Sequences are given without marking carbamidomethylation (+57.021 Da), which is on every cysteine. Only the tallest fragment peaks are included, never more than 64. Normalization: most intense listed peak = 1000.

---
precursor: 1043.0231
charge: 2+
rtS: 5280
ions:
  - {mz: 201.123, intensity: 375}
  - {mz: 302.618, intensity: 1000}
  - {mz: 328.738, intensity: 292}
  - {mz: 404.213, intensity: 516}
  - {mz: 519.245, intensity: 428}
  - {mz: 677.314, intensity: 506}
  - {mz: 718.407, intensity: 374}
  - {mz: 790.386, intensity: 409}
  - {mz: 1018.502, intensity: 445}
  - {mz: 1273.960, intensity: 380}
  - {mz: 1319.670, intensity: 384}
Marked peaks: 404.213 (y4), 519.245 (y5 +N(+0.98)), 677.314 (y7 +GT), 790.386 (y8 +L), 1018.502 (y10 +VE), 1319.670 (y13 +STL)
Best candidate: ATGLEFFSTLVELGTN(+0.98)GAEK
Confidence in the match: 90%
Modifications: deamidation on N16; Precursor error: +0.1 ppm; Matched intensity: 53%; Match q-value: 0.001; Source protein: malate dehydrogenase (ASPBRDRAFT_67945, A0A1L9UC22); Measured neutral mass: 2084.032 Da

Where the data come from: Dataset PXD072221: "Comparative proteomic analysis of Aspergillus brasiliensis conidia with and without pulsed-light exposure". The analysed material came from Aspergillus brasiliensis CBS 101740. Experimental condition: strain: CBS 101740; material: conidia; treatment: untreated control; dose: 0 J/cm2. Digestion of the proteins employed trypsin. MS used: Q Exactive HF.